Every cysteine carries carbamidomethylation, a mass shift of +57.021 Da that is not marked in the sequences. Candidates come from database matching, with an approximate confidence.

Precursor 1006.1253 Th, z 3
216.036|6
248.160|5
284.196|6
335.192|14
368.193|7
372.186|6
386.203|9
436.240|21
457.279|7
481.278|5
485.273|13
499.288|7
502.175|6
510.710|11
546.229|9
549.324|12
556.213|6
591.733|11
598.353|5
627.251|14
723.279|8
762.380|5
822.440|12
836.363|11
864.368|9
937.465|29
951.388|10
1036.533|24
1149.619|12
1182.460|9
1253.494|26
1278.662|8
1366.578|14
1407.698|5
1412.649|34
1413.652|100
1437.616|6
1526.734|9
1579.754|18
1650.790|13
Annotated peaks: 248.16 (y(2)); 335.19 (y(3)); 436.24 (y(4)); 549.32 (y(5)); 822.44 (y(7)); 937.47 (y(8)); 1036.53 (y(9)); 1149.62 (y(10)); 1278.66 (y(11)); 1407.70 (y(12)); 1579.75 (y(14)); 1650.79 (y(15)); 723.28 (b(7)); 836.36 (b(8)); 951.39 (b(9)); 556.21 (b(10)^2); 1182.46 (b(11)); 591.73 (b(11)^2); 1253.49 (b(12)); 627.25 (b(12)^2); 1366.58 (b(13)); 1437.62 (b(14))
Possible identities:
1. NGDHNNALDCAAIAGDEELVDCILTSTK [confident]
Elemental formula: C122H198N36O49S2
Calculated monoisotopic mass: 3015.3550 Da
Matched intensity: 53%
Precursor neutral mass: 3015.354 Da

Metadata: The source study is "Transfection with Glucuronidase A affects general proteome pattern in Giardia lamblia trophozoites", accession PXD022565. Organism(s): Giardia duodenalis assemblage B. Recorded for this sample: strain: WBC6; material: trophozoites; genotype: wild type (untransfected); medium: modified TYI-S-33. The protease here was trypsin. The instrument in this experiment was Q Exactive HF; ions were fragmented by HCD.